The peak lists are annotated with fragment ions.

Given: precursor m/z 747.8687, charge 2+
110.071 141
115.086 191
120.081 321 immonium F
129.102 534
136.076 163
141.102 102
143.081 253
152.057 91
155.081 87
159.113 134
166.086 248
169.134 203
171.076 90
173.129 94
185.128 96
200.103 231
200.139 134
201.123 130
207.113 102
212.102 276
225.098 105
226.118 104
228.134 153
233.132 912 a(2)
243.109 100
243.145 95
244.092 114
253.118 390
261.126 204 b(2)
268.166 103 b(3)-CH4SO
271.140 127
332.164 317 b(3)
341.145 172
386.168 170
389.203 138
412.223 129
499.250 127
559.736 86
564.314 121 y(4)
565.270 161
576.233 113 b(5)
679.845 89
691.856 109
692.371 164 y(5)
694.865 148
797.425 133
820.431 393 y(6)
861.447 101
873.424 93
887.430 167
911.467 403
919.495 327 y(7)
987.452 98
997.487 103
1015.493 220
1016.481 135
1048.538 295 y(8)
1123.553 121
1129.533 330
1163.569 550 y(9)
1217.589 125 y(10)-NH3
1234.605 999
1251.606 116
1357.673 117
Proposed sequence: M(ox)IADEVQQRFEL
Match confidence: 0.99
Alternative assignments: -
Mods: oxidation on M1
Chemical formula: C64H103N17O22S
Precursor mass error: +3.0 ppm
Backbone bonds with an ion: 7 of 11
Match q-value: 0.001
Protein match: L-2-hydroxyglutarate dehydrogenase, mitochondrial (L2HGDH, Q9H9P8)
Protein's organism: Homo sapiens
Observed mass: 1493.723 Da
Residues the ladder does not order: M1-I2, R9-L12

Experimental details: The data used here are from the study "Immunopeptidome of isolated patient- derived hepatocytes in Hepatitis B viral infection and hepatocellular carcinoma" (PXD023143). This one is from Homo sapiens. Recorded for this sample: extract: HLA-I bound peptides (immunoprecipitation). No protease digestion was performed before the peptides were measured. Instrument = Orbitrap Fusion Lumos; fragmentation = HCD.